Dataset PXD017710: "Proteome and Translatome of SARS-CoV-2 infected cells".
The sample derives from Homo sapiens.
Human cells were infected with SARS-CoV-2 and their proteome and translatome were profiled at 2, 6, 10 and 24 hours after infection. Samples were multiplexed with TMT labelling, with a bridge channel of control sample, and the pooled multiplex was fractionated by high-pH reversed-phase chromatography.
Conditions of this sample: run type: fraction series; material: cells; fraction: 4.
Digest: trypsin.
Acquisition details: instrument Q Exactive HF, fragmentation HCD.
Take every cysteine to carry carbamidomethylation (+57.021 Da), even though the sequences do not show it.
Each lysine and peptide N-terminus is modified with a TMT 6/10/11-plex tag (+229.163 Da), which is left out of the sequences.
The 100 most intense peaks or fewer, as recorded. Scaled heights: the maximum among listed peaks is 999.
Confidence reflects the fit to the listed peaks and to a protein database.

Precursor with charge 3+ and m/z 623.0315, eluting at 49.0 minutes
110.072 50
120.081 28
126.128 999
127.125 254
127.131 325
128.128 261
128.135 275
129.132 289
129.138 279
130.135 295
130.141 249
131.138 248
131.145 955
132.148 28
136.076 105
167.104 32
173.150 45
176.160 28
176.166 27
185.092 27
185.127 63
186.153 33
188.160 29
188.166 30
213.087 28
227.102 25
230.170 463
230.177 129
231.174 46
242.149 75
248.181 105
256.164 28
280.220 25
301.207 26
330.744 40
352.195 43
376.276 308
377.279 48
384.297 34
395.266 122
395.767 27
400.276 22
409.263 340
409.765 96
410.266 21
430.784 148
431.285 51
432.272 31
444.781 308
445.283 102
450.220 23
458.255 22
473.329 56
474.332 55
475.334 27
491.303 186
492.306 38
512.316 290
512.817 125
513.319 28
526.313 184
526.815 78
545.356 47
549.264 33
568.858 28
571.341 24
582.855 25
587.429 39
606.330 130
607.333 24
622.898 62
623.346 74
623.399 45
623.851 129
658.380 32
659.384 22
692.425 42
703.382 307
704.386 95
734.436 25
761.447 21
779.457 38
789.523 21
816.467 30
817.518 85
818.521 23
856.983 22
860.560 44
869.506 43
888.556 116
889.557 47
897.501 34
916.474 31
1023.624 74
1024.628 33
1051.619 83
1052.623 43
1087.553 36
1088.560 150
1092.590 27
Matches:
1. KTEAYLPDDK - 0.99
PTMs: only the fixed ones
Observed mass: 1866.073 Da
Peak labels:
| m/z | ion |
|---|---|
| 126.128 | tag reporter |
| 127.125 | tag reporter |
| 127.131 | tag reporter |
| 128.128 | tag reporter |
| 128.135 | tag reporter |
| 129.132 | tag reporter |
| 129.138 | tag reporter |
| 130.135 | tag reporter |
| 130.141 | tag reporter |
| 131.138 | tag reporter |
| 131.145 | tag reporter |
| 132.148 | tag reporter+i |
| 136.076 | imm. Y |
| 185.092 | internal PD-CO |
| 213.087 | internal PD |
| 230.170 | whole tag |
| 231.174 | whole tag+i |
| 352.195 | y4(2+) |
| 376.276 | y1 |
| 377.279 | y1+i |
| 409.263 | b3(2+) |
| 409.765 | b3(2+)+i |
| 410.266 | b3(2+)+2i |
| 444.781 | b4(2+) |
| 445.283 | b4(2+)+i |
| 491.303 | y2 |
| 492.306 | y2+i |
| 526.313 | b5(2+) |
| 526.815 | b5(2+)+i |
| 582.855 | b6(2+) |
| 587.429 | b1 |
| 606.330 | y3 |
| 607.333 | y3+i |
| 703.382 | y4 |
| 704.386 | y4+i |
| 789.523 | a3 |
| 816.467 | y5 |
| 817.518 | b3 |
| 818.521 | b3+i |
| 860.560 | a4 |
| 888.556 | b4 |
| 889.557 | b4+i |
| 1023.624 | a5 |
| 1024.628 | a5+i |
| 1051.619 | b5 |
| 1052.623 | b5+i |